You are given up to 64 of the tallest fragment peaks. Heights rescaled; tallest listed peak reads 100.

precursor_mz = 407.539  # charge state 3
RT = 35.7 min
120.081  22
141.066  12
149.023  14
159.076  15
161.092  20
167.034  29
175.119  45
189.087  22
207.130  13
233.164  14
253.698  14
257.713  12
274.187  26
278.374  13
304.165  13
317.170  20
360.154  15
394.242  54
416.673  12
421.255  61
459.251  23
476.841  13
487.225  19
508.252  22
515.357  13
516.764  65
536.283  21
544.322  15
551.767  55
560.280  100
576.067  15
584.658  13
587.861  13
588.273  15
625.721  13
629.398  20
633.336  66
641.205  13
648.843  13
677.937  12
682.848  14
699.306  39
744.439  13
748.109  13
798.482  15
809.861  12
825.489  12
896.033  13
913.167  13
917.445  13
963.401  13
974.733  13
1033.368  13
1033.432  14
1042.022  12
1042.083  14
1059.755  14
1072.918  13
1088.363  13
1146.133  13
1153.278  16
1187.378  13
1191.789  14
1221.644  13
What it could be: {"TSDRQPDFVR": "near certain, 99%"}
Chemical formula: C51H81N17O18
Monoisotopic mass: 1219.5945 Da
Bond coverage: 8 of 9
Protein: 38 kDa RNA-binding protein (RB38, Q6EMK7)
Precursor neutral mass: 1219.595 Da
Assignments:
- 175.119: y1
- 274.187: y2
- 421.255: y3
- 536.283: y4
- 633.336: y5
- 317.170: y5(2+)
- 459.251: y7(2+)
- 516.764: y8(2+)
- 560.280: y9(2+)
- 189.087: b2
- 588.273: b5
- 508.252: y8-17(2+)
- 551.767: y9-17(2+)
- 161.092: a2
- 360.154: PDF internal
- 487.225: SDRQ internal
- 120.081: Imm-F

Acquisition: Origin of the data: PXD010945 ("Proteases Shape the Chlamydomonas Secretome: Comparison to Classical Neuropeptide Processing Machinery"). The sample comes from Chlamydomonas reinhardtii. Sample details: material: soluble secretome of mating gametes; extract: SDS-PAGE gel slice, tryptic digest. For digestion, trypsin was used. Instrument: Orbitrap Fusion.